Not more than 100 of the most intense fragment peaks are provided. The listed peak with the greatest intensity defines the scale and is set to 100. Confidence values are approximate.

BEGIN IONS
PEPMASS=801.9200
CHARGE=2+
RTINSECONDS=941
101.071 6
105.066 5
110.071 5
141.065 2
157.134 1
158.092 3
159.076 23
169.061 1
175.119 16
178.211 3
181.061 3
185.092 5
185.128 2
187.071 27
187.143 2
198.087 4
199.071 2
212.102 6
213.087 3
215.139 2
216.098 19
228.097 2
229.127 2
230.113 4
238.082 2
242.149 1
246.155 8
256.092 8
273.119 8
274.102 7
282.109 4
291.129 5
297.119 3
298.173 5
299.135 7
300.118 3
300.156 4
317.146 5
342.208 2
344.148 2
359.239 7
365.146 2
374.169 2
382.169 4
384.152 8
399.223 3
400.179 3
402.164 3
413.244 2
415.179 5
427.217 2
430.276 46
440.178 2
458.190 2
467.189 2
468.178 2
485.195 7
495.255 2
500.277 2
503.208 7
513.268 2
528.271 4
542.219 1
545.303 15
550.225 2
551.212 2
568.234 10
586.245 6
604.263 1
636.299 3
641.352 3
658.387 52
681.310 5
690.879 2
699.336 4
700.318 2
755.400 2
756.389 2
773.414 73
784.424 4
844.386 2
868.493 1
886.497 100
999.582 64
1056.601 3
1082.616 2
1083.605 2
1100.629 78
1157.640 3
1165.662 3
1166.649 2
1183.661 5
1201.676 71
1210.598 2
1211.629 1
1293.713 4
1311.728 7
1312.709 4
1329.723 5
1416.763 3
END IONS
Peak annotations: Q immonium 101.071; AL-CO internal 157.134; y1-NH3+ 158.092; a2+ 159.076; b2-H2O+ 169.061; y1+ 175.119; AL internal 185.128; b2+ 187.071; TL-CO internal 187.143; SQ-H2O internal 198.087; QT-H2O internal 212.102; TL internal 215.139; SQ internal 216.098; y2-NH3+ 229.127; QT internal 230.113; y2+ 246.155; b3-H2O+ 256.092; b3+ 274.102; SQT-H2O internal 299.135; LDA internal 300.156; SQT internal 317.146; y3+ 359.239; a4+ 374.169; b4-H2O+ 384.152; b4+ 402.164; DLDA internal 415.179; y4+ 430.276; b5-H2O+ 485.195; b5+ 503.208; y5-NH3+ 528.271; y5+ 545.303; b6-H2O+ 586.245; y6+ 658.387; b7-H2O+ 699.336; b7-NH3+ 700.318; y7-H2O+ 755.400; y7-NH3+ 756.389; y7+ 773.414; y8-H2O+ 868.493; y8+ 886.497; y9+ 999.582; y10-H2O+ 1082.616; y10-NH3+ 1083.605; y10+ 1100.629; y11-H2O+ 1183.661; y11+ 1201.676; y12-H2O+ 1311.728; y12-NH3+ 1312.709; y12+ 1329.723; y13+ 1416.763
Interpretation: DASQTTLLDLDALAR
Posterior probability: 99%
Elemental formula: C67H115N19O26
Theoretical neutral mass: 1601.8261 Da
Mass error: -0.4 ppm
Matched intensity: 84%
Cleavages seen: 13 of 14
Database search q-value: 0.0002
Precursor neutral mass: 1601.825 Da

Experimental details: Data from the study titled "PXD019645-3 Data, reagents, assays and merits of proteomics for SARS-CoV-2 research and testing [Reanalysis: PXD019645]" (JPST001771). Conditions of this sample: material: cells. The digesting enzyme was trypsin. Data were collected on Orbitrap Fusion Lumos.